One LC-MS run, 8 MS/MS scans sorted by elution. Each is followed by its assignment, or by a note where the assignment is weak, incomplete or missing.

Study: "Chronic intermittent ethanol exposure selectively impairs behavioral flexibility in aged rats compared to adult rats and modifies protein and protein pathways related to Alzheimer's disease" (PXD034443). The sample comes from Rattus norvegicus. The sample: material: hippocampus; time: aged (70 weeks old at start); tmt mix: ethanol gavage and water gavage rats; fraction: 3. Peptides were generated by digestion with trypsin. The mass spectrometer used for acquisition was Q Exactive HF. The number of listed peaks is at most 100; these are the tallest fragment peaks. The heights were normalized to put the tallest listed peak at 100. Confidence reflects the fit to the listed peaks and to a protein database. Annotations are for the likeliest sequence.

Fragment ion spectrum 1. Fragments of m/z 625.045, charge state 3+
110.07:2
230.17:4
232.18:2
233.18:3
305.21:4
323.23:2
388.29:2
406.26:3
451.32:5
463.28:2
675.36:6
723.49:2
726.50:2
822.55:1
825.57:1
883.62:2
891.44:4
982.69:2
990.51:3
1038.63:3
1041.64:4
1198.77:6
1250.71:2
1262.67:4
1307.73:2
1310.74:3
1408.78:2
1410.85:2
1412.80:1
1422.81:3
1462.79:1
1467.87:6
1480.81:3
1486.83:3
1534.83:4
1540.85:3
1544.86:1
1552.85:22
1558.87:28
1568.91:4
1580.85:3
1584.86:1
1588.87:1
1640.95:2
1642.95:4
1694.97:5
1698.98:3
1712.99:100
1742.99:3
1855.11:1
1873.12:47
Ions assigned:
- whole tag, 305.21
- b1, 406.26
- y1, 451.32
- b2, 463.28
- b4, 675.36
- y2, 883.62
- b6, 891.44
- y3, 982.69
- b7, 990.51
- y5, 1198.77
- y7, 1410.85
- b8, 1422.81
- y8, 1467.87
- prec, 1873.12
Possible sequences:
* [+304.2071]-TGPDSEVK[+304.2071]K[+304.2071] [fairly high, 90%]
Chemical formula: C64[13C]21H144N14[15N]6O25; Theoretical neutral mass: 1872.1138 Da

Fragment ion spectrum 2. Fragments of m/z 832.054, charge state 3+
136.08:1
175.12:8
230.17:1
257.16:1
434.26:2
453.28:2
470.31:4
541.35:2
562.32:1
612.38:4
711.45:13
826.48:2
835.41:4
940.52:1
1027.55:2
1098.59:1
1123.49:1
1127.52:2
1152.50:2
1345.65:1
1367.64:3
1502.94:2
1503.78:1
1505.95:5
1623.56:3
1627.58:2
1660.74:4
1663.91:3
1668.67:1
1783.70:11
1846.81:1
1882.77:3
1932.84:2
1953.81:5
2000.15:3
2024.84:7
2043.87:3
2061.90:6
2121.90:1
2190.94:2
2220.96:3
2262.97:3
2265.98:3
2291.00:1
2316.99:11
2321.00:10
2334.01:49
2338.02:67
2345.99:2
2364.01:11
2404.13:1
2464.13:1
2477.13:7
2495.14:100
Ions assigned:
- imm(Y), 136.08
- y1, 175.12
- y2-NH3, 257.16
- b1, 434.26
- y4-NH3, 453.28
- y4, 470.31
- y5, 541.35
- b2, 562.32
- y6, 612.38
- y7, 711.45
- y8, 826.48
- b5, 835.41
- y9, 940.52
- y10, 1027.55
- y11, 1098.59
- y13, 1345.65
- b12, 1668.67
- b13, 1783.70
- b14, 1882.77
- y18, 1932.84
- b15, 1953.81
- b16, 2024.84
- y19-NH3, 2043.87
- b17, 2121.90
- b18, 2220.96
Possible sequences:
* [+304.2071]-EQSGEYEC[+57.0215]SASNDVAAPVVR and a sodium ion in place of a proton (+21.982 Da), position not fixed by the fragments [fairly high, 90%]

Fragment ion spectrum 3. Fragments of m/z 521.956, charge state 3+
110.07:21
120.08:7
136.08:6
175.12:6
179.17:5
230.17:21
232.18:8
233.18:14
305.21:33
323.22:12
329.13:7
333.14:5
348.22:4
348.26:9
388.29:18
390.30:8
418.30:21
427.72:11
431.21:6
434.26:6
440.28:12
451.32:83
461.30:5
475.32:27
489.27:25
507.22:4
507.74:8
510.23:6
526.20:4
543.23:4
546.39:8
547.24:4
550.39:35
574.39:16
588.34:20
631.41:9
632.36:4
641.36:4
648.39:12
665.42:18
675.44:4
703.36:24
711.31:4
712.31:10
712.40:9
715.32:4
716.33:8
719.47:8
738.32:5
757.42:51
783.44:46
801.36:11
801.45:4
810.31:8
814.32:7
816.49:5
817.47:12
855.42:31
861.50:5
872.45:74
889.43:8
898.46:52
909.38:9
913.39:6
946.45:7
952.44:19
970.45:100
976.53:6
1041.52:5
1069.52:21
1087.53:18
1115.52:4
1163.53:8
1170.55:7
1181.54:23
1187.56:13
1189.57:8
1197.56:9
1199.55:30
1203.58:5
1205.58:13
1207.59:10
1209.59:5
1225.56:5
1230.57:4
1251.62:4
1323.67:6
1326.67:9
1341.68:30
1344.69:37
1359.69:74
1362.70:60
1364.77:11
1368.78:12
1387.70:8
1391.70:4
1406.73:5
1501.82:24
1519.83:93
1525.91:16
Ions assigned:
- whole tag, 305.21
- a1, 390.30
- b1, 418.30
- y1, 451.32
- b2, 475.32
- a3, 546.39
- y2, 550.39
- b3, 574.39
- b4, 675.44
- y3, 703.36
- y4-NH3, 801.36
- b6, 861.50
- y5, 889.43
Possible sequences:
* [+304.2071]-LGVTADDVK[+304.2071], carrying a calcium ion in place of two protons (+37.947 Da) at an undetermined site [fairly high, 90%]

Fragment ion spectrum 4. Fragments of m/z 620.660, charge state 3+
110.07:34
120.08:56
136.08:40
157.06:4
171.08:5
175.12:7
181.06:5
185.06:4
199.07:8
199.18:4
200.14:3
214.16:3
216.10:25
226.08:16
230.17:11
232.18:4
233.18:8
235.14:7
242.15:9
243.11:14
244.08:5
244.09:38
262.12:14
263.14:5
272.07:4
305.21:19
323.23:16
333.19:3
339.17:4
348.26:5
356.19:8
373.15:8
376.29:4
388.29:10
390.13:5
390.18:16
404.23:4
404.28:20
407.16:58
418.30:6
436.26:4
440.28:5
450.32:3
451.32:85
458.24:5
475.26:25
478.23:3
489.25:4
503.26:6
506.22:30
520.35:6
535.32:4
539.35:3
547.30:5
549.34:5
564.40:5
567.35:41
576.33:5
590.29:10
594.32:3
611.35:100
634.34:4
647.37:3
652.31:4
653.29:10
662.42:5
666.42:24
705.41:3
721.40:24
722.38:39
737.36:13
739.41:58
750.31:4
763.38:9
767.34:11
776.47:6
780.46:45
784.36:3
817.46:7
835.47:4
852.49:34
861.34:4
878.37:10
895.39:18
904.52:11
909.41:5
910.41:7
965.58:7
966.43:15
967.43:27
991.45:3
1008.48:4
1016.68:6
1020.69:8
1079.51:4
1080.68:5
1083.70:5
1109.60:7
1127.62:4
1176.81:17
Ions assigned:
- imm(F), 120.08
- imm(Y), 136.08
- y1, 175.12
- whole tag, 305.21
- y3, 333.19
- a1, 376.29
- y4, 404.23
- b1, 404.28
- y5-NH3, 458.24
- y5, 475.26
- a2, 539.35
- b2-H2O, 549.34
- b2, 567.35
- y6, 590.29
- b3, 666.42
- y7, 737.36
- b4, 780.46
- y9, 909.41
- y9 isotope, 910.41
- y10, 966.43
- y10 isotope, 967.43
- y11, 1079.51
Possible sequences:
* [+304.2071]-VYVNIGGDFDAATGR selected as M+1 [high, 99%]
Chemical formula: C76[13C]7H128N20[15N]2O26; Theoretical neutral mass: 1857.9546 Da

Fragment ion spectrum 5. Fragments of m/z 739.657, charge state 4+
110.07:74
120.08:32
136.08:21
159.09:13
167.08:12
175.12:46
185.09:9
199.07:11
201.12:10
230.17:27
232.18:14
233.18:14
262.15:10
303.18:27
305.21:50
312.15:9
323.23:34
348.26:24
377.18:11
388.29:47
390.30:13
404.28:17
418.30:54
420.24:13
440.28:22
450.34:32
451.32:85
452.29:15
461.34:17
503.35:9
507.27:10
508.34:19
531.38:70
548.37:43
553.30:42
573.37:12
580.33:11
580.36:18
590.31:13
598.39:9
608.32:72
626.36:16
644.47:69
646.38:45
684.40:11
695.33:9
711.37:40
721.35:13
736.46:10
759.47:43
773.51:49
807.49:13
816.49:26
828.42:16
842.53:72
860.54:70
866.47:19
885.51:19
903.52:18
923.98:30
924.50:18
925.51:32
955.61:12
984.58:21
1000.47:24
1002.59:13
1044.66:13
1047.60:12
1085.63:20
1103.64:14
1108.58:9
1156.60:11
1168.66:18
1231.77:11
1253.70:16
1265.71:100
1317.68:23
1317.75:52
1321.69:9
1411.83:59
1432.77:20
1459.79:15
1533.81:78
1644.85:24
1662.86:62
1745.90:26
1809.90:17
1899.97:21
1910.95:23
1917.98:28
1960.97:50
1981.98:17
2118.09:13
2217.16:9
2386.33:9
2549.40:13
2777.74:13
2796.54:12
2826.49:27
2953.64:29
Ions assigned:
- whole tag, 305.21
- a1, 390.30
- b1, 418.30
- y1, 451.32
- b2, 531.38
- y2, 580.36
- b3, 644.47
- b4, 773.51
- b5-H2O, 842.53
- b5, 860.54
- b6-H2O, 955.61
- b7, 1044.66
- y6, 1047.60
- y8, 1317.75
- y9, 1432.77
- y10, 1533.81
- y11-H2O, 1644.85
- y11, 1662.86
- y12-CH4SO, 1745.90
- y12, 1809.90
- y13, 1910.95
- y14-CH4SO, 1917.98
- y14, 1981.98
- y16-CH4SO, 2118.09
Possible sequences:
* [+304.2071]-LLIESLATM[+15.9949]ETDNRPELQEK[+304.2071] selected as M+1 [high, 99%]
Chemical formula: C115[13C]14H218N28[15N]4O43S; Theoretical neutral mass: 2953.5927 Da

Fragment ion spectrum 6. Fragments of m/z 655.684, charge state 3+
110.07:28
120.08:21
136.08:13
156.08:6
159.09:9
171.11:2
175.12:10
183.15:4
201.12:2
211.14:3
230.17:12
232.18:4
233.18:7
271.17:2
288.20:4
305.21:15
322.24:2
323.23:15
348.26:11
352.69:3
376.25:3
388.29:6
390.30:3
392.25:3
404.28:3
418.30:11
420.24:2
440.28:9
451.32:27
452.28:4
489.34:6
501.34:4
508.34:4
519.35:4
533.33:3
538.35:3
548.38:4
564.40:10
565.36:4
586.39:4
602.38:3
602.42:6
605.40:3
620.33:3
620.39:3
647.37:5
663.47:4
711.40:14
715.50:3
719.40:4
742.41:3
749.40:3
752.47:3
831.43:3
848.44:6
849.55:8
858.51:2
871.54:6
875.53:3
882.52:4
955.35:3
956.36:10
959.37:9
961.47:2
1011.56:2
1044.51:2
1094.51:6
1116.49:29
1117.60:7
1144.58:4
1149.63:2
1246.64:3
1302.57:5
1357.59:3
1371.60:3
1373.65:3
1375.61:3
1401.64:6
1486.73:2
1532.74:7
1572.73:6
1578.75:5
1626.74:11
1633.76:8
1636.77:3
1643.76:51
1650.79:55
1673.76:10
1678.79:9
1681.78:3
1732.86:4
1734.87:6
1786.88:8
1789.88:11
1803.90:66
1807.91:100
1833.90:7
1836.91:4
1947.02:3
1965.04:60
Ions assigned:
- imm(W), 159.09
- whole tag, 305.21
- b1, 392.25
- y1, 451.32
- y2, 564.40
- b3, 620.33
- y3, 663.47
- b4, 719.40
- b5, 848.44
- y4, 849.55
- b6-H2O, 961.47
- b7, 1116.49
- y6, 1117.60
- y7, 1246.64
- b8, 1302.57
- a9, 1373.65
- b9, 1401.64
- prec, 1965.04
Possible sequences:
* [+304.2071]-SNNVEMDWVLK[+304.2071], carrying a sodium ion in place of a proton (+21.982 Da) at an undetermined site [low, 40%]
* something unlisted [low, 60%]

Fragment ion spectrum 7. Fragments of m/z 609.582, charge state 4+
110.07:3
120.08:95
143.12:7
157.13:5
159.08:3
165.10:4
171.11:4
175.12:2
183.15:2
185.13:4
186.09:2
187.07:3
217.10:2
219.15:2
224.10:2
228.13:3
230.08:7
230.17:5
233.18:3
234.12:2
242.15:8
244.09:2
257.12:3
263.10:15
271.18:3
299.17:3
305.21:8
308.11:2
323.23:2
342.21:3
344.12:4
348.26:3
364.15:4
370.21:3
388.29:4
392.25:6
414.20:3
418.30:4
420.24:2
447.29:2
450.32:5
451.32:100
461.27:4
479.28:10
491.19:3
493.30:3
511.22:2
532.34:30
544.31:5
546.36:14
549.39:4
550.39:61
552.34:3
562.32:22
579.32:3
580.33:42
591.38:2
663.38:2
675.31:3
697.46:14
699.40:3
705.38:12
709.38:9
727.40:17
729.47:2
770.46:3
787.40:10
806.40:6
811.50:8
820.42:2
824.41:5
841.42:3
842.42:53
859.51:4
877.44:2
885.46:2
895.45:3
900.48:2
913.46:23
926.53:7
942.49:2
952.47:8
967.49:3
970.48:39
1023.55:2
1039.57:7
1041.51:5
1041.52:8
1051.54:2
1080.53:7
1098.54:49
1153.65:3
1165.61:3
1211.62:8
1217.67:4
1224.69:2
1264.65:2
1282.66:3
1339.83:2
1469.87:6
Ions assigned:
- imm(F), 120.08
- internal GI-CO, 143.12
- internal IA-CO, 157.13
- internal DA-CO, 159.08
- internal GI, 171.11
- internal IA, 185.13
- internal GAG, 186.09
- internal DA, 187.07
- internal LN, 228.13
- internal ND, 230.08
- internal AGI, 242.15
- internal DAG, 244.09
- internal AGAG, 257.12
- internal FD, 263.10
- internal ALN, 299.17
- whole tag, 305.21
- internal NDN, 344.12
- internal TFD, 364.15
- b1, 392.25
- internal ALND, 414.20
- y1, 451.32
- b2-H2O, 461.27
- b2, 479.28
- internal NDNF, 491.19
- y2, 550.39
- a3, 552.34
- b3-H2O, 562.32
- b3, 580.33
- y3, 697.46
- a4, 699.40
- b4-H2O, 709.38
- b4, 727.40
- y4, 811.50
- b5-H2O, 824.41
- b5, 842.42
- a6, 885.46
- b6-H2O, 895.45
- b6, 913.46
- y5, 926.53
- a7, 942.49
- b7-H2O, 952.47
- b7, 970.48
- y6-NH3, 1023.55
- b8, 1041.52
- b9-H2O, 1080.53
- b9, 1098.54
- y7, 1153.65
- b10, 1211.62
- y8, 1224.69
- b11-H2O, 1264.65
- b11, 1282.66
Possible sequences:
* [+304.2071]-SSTFDAGAGIALNDNFVK[+304.2071] [high, 99%]
Chemical formula: C96[13C]14H173N23[15N]4O34; Theoretical neutral mass: 2434.2989 Da

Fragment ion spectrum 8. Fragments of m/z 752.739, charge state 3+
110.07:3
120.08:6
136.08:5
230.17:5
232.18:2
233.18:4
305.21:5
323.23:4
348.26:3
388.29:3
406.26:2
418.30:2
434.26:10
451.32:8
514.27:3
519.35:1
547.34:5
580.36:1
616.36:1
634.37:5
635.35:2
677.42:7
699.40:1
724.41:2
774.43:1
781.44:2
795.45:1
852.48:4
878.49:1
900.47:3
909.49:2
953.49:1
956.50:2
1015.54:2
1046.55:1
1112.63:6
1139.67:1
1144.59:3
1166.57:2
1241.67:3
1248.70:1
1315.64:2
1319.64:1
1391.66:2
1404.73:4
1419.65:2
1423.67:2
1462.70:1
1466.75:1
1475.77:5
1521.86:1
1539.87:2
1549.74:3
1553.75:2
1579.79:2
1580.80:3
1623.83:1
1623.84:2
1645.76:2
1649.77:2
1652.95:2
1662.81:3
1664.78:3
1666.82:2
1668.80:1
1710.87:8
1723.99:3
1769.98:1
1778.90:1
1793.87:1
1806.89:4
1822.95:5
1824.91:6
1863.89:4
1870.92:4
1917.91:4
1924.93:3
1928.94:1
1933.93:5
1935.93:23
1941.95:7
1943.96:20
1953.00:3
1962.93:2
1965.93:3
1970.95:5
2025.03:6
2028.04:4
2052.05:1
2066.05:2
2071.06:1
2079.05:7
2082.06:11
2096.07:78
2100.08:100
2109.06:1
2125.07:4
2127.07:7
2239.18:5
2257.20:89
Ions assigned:
- imm(F), 120.08
- imm(Y), 136.08
- whole tag, 305.21
- a1, 406.26
- b1, 434.26
- y1, 451.32
- a2, 519.35
- b2, 547.34
- y2, 580.36
- b3-H2O, 616.36
- b3, 634.37
- y3, 677.42
- y4-NH3, 774.43
- b4, 781.44
- b5, 852.48
- y5, 878.49
- b6, 1015.54
- b7, 1166.57
- y8, 1241.67
- y9, 1404.73
- y10, 1475.77
- b11, 1579.79
- b11 isotope, 1580.80
- y13, 1822.95
Possible sequences:
* [+304.2071]-EISFAYEVLSNPEK[+304.2071] with a sodium ion in place of a proton (+21.982 Da) (unlocalised) [low, 40%]
* something unlisted [low, 60%]